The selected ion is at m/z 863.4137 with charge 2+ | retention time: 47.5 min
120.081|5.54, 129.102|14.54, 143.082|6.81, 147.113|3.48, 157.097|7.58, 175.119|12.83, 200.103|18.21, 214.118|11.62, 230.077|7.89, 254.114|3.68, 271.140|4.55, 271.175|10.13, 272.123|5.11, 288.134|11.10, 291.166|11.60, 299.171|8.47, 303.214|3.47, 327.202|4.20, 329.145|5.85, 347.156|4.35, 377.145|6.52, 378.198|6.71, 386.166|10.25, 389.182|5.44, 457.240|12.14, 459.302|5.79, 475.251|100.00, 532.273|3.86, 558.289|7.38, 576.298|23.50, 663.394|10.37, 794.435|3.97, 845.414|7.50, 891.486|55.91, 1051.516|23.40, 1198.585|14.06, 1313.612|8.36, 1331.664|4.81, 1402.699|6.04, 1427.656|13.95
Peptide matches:
- [Carbamyl]-VGVNDFC[Carbamidomethyl]PMGFGVKR (99%)
Modified residues: carbamylation on the N-terminus and carbamidomethylation on C7 | Calculated monoisotopic mass: 1724.8127 Da | Error: +0.1 ppm | Bond coverage: 12 of 14 | Protein: Biglycan (BGN, P21810) | Precursor neutral mass: 1724.813 Da
Fragment assignments: 175.119 -> y1 +R, 303.214 -> y2 +K, 459.302 -> y4 +GV, 663.394 -> y6 +GF, 794.435 -> y7 +M, 891.486 -> y8 +P, 1051.516 -> y9 +C[Carbamidomethyl], 1198.585 -> y10 +F, 1313.612 -> y11 +D, 1427.656 -> y12 +N, 143.082 -> b1 +[Carbamyl]-V, 200.103 -> b2 +G, 299.171 -> b3 +V, 271.175 -> a3, 129.102 -> internal-GV-CO, 157.097 -> internal-GV, 214.118 -> internal-VN, 230.077 -> internal-ND, 271.140 -> internal-GVN, 329.145 -> internal-VND, 377.145 -> internal-NDF, 386.166 -> internal-GVND, 120.081 -> Imm-F

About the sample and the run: The material is from Homo sapiens. Conditions of this sample: material: lung tissue; clinical group: lung squamous cell carcinoma tumor; method: label-free LC-MS/MS, Q Exactive, basic reversed-phase fractionation; fraction: bRPLC fraction 07. Digestion protease: trypsin. Fragmentation was carried out by HCD.